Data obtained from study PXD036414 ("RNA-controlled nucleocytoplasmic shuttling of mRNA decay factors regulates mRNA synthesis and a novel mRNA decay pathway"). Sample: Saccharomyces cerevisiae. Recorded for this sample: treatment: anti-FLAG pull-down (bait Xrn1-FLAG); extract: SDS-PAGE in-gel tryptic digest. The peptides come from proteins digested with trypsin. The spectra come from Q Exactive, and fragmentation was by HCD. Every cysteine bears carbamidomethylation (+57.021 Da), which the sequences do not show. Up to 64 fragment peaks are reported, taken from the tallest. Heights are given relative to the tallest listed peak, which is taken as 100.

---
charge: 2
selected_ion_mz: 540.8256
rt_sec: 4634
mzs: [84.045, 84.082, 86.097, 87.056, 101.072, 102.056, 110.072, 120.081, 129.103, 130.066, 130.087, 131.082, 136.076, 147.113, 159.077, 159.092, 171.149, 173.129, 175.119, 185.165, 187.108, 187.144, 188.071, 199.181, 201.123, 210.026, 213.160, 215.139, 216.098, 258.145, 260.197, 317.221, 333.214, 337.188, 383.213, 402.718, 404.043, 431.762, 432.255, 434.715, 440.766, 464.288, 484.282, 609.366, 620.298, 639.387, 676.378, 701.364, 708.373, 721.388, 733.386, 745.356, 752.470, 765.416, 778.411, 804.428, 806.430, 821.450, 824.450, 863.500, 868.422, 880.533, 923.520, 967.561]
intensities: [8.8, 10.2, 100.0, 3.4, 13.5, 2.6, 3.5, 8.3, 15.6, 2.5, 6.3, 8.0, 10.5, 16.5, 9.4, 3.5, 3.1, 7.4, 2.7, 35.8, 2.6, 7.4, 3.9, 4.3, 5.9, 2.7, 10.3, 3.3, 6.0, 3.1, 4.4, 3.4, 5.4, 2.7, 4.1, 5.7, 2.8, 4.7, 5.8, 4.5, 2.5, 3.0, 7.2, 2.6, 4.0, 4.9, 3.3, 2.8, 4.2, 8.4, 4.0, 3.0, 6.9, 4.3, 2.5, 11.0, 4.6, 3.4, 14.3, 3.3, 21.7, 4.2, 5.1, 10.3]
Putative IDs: {"ISQLEHILK": 0.99}
Modifications: none
Error: +2.5 ppm
Explained intensity: 54%
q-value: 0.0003
From protein: DNA topoisomerase 2 (TOP2, P06786)
Protein's organism: Saccharomyces cerevisiae
Stretches of unproven order: E5-H6
Peak assignments:
y1	147.113
y2	260.197
y5	639.387
y6	752.470
y7	880.533
y7^2+	440.766
y8	967.561
y8^2+	484.282
b2	201.123
b6	708.373
b7	821.450
y1-H2O	129.103
y1-NH3	130.087
y7-NH3	863.500
y7-H2O^2+	431.762
y7-NH3^2+	432.255
b7-NH3	804.428
b7-NH3^2+	402.718
a2	173.129
int. SQ	216.098
Imm-E-H2O	84.045
Imm-K-NH3	84.082
Imm-L/I	86.097
Imm-Q	101.072
Imm-E	102.056
Imm-H	110.072
Another precursor seems to contribute: LVM(ox)EQFGIK [z=2] - b2 213.160, y3 317.221, y4 464.288, y6 721.388, y7 868.422